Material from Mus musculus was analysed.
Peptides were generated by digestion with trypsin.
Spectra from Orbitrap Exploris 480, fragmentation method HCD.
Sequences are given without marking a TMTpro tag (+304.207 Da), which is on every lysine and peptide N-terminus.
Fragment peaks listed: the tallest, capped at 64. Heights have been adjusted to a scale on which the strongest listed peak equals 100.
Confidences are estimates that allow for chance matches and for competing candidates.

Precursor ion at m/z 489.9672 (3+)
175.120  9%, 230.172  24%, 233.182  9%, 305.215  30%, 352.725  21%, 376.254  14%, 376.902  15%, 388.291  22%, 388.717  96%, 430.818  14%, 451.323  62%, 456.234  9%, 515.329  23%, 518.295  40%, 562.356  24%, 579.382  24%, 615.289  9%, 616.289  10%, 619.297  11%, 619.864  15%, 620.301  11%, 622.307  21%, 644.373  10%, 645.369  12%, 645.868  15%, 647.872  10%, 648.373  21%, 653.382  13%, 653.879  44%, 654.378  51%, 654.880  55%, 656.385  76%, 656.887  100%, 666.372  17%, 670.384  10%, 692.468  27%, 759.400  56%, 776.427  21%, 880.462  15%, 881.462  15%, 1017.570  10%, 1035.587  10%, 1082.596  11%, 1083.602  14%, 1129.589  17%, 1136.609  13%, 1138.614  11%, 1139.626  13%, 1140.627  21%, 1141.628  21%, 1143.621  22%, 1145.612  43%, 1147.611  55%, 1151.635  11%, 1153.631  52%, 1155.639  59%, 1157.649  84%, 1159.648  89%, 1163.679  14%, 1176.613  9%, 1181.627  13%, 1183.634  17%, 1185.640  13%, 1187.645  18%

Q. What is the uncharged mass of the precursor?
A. 1466.880 Da, the result of (m/z minus 1.00728) times 3.

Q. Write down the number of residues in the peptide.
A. It contains 7 residues.

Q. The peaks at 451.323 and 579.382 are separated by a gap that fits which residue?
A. The residue mass of glutamine (Q) is 128.059, which matches the gap of 128.059.

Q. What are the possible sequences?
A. AREDLQK
Conf.: 95%
Lower-ranked matches: -

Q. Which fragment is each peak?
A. {"305.22": "tag ion", "376.25": "b1+", "388.72": "b4++", "451.32": "y1+", "515.33": "b2-NH3+", "562.36": "y2-NH3+", "579.38": "y2+", "644.37": "b3-NH3+", "692.47": "y3+", "759.40": "b4-NH3+", "776.43": "b4+", "1017.57": "b6+"}

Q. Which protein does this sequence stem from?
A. Protein arginine N-methyltransferase 3 (Prmt3, Q922H1), residues 177 to 183.

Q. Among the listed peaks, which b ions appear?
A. b1, b4 and b6.